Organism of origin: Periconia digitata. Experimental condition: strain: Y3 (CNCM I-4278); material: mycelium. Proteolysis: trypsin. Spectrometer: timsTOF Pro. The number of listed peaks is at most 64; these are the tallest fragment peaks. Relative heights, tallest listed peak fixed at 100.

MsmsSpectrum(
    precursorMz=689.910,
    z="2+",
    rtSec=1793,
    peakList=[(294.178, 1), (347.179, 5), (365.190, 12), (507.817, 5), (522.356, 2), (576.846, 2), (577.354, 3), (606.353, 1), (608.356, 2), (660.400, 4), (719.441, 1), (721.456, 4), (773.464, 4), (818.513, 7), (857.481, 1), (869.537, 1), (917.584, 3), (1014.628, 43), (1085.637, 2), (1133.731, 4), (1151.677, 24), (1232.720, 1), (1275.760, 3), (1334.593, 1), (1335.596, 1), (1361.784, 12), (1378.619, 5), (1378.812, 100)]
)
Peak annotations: parent (1378.812), b9 (1014.628), y10 (1151.677), b3 (365.190), y7 (818.513), b3-H2O (347.179), b9^2 (507.817), b7 (773.464), y8 (917.584), b10 (1085.637), b11-NH3^2 (608.356), y5 (606.353), b11 (1232.720), b8-NH3 (869.537), y6 (719.441), y2 (294.178)
Call: NIHPVVIIQAFK - high
Theoretical neutral mass: 1377.8133 Da | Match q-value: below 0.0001 | Protein's organism: Periconia digitata | Order taken from the database: N1-I2, I8-Q9